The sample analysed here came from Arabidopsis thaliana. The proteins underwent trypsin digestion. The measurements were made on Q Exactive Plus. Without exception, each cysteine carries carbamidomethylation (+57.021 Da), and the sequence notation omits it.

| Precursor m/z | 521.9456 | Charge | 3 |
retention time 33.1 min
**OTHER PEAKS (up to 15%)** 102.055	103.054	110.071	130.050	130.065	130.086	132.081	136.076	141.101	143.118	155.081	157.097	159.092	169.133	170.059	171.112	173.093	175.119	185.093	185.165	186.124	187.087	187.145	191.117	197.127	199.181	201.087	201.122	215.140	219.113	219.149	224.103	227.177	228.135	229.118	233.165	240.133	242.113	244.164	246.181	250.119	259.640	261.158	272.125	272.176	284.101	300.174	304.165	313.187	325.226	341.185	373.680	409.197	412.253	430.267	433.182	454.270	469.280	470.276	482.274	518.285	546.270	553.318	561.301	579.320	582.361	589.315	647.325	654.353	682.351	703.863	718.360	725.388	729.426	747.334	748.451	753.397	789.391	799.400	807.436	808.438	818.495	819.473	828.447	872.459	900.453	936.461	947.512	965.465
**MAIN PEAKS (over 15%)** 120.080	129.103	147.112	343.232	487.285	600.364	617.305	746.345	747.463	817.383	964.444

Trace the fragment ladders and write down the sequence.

From precursor m/z 521.9456 and charge 3+, the neutral mass comes to 1562.815 Da.

y ions: C-terminus first, starting mass water plus a proton (19.018):
y1 147.112: +128.094 = K
y2 246.181: +99.069 = V
y3 343.232: +97.051 = P
y4 430.267: +87.035 = S
y5 487.285: +57.018 = G
y6 600.364: +113.079 = L/I
y? 947.512: +347.148 = a gap of unknown composition
What is left from the last y ion to MH+: 616.31 = a gap of unknown composition

With a proton (1.007) as the starting point, the b ladder from the N-terminus reads:
b? 433.182: +432.175 = a gap of unknown composition
b? 546.270: +113.088 = L/I
b? 617.305: +71.035 = A
b? 746.345: +129.040 = E
b? 817.383: +71.038 = A
b? 964.444: +147.061 = F

The steps fix (432.175 Da)LAEAFLGSPVK, where a mass stands for residues that they leave open. L = Leu or Ile.

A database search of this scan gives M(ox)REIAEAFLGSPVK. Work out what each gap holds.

- M(ox)RE: calculated 432.179, observed 432.175
Its calculated mass is 1562.813 Da, and the precursor gives 1562.815.

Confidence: very strong, 99%
Labelled peaks: 120.080 imm F, 487.285 y5, 600.364 y6, 817.383 b7, 746.345 b6, 343.232 y3, 617.305 b5, 129.103 y1-H2O, 964.444 b8, 147.112 y1, 102.055 imm E, 546.270 b4, 233.165 int. FL-CO, 469.280 y5-H2O, 201.087 int. AE, 682.351 b6-CH4SO, 430.267 y4, 191.117 int. AF-CO, 169.133 int. PV-CO, 197.127 int. PV, 130.086 y1-NH3, 936.461 a8, 171.112 int. LG, 900.453 b8-CH4SO, 433.182 b3, 789.391 a7, 242.113 int. GSP, 224.103 int. GSP-H2O, 261.158 int. FL, 219.113 int. AF, 246.181 y2, 143.118 int. LG-CO, 373.680 b6++, 582.361 y6-H2O, 947.512 y9, 173.093 int. AE-CO, 409.197 b7++, 729.426 y7-H2O, 272.125 int. AEA, 185.093 int. SP, 412.253 y4-H2O, 157.097 int. SP-CO